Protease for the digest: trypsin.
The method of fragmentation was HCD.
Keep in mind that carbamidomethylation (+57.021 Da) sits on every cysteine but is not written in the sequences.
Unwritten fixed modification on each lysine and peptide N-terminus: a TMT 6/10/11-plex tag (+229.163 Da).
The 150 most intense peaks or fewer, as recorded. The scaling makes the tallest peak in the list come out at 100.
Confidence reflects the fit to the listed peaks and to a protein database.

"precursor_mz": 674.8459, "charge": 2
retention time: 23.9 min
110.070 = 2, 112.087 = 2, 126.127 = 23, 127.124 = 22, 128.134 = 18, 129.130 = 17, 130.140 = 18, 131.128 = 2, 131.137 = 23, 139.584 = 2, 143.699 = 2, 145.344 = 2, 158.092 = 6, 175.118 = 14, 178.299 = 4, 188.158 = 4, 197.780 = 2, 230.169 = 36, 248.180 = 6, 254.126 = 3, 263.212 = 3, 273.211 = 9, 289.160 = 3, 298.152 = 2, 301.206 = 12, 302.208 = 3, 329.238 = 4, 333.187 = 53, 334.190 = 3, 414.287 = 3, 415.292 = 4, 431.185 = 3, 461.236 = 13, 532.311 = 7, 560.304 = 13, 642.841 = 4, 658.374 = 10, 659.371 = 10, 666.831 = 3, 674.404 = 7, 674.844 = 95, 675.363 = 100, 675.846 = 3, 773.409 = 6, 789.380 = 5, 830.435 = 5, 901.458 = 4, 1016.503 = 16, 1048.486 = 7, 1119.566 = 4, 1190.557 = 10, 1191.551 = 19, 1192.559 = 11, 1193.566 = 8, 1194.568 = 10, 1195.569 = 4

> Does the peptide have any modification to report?
No, none.

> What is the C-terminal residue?
The residue is arginine (R).

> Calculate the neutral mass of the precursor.
Result 1347.677 Da; calc: (m/z − 1.00728) × 2.

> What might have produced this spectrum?
ACVVNGADGTR [near certain, 99%]

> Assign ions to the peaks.
immonium R-NH3 (112.087), reporter (126.127), reporter (127.124), reporter (128.134), reporter (129.130), reporter (130.140), reporter (131.137), y1-NH3 (158.092), y1 (175.118), tag ion (230.169), a1 (273.211), b1 (301.206), b1 isotope (302.208), y3 (333.187), y3 isotope (334.190), y4-NH3 (431.185), b2 (461.236), a3 (532.311), b3 (560.304), p++ (674.844), b5 (773.409), y8 (789.380), b6 (830.435), b8 (1016.503), y10 (1048.486)

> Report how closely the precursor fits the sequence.
Theoretical m/z 674.8457; mass error +0.3 ppm.

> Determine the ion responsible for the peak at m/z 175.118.
The peak at m/z 175.118 is assigned to y1, which represents the last residue (R), charge 1+.

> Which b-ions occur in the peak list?
b1, b2, b3, b5, b6 and b8.

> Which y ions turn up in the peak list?
y1, y3, y8 and y10.